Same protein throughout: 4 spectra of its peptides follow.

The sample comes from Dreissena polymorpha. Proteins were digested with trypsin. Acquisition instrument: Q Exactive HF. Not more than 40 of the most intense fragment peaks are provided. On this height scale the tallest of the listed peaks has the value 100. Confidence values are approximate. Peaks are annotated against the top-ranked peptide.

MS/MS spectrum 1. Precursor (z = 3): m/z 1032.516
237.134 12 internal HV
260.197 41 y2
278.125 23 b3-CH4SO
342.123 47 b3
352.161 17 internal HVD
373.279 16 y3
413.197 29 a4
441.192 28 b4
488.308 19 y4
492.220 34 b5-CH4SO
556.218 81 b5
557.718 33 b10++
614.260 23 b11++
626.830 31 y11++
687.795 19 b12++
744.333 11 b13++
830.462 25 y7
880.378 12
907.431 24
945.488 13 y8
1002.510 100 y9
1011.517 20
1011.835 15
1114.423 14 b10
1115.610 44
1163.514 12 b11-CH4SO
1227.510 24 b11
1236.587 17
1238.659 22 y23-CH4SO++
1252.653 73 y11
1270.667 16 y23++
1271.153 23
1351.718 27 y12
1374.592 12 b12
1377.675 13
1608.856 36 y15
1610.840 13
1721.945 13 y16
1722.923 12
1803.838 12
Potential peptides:
- M(ox)GHVDPM(ox)QEGLFIGSLVHIGDVQDDILK - 0.99

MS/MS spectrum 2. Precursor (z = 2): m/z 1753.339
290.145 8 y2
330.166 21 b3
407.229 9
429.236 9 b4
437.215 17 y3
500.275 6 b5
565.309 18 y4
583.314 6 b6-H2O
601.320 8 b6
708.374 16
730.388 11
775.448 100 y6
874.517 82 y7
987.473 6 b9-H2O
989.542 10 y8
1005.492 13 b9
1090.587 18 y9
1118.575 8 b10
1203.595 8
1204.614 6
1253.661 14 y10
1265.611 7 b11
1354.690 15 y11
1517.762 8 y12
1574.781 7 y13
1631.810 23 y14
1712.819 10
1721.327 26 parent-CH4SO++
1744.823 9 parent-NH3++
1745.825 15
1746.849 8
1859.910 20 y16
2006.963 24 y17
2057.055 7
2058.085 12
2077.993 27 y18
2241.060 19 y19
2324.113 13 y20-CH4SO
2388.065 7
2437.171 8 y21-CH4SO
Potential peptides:
- SELVATFQELM(ox)YAFNNGGYTYTDVPIKFDR - 0.99

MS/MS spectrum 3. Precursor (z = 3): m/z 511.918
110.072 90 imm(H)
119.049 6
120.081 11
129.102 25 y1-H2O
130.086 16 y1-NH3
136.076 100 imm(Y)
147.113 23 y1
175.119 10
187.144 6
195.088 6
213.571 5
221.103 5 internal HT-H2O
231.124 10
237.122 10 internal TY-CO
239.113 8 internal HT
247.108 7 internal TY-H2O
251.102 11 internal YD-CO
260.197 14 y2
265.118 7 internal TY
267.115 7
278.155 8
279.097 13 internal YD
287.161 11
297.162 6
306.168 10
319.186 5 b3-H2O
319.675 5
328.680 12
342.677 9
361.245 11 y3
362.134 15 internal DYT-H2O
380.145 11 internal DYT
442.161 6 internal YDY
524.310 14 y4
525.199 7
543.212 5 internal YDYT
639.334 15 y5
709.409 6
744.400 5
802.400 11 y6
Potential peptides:
- AKHTYMYDYTIK - 0.99

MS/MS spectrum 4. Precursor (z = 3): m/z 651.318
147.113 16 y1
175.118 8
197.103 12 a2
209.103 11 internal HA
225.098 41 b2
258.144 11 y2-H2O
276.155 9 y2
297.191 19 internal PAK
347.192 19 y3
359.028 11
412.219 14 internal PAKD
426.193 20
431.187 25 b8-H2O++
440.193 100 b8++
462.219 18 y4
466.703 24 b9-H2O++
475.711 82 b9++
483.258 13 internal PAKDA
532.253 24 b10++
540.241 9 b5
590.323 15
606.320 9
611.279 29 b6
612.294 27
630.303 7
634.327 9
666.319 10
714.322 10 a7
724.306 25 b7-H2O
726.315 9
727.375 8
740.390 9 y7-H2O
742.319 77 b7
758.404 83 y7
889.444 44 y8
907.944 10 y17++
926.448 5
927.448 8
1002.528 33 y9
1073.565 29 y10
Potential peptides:
- HSSVEAMHAIMPAKDAEK - 0.99

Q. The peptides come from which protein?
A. Vitellogenin domain-containing protein (DPMN_192633, A0A9D4BFA6).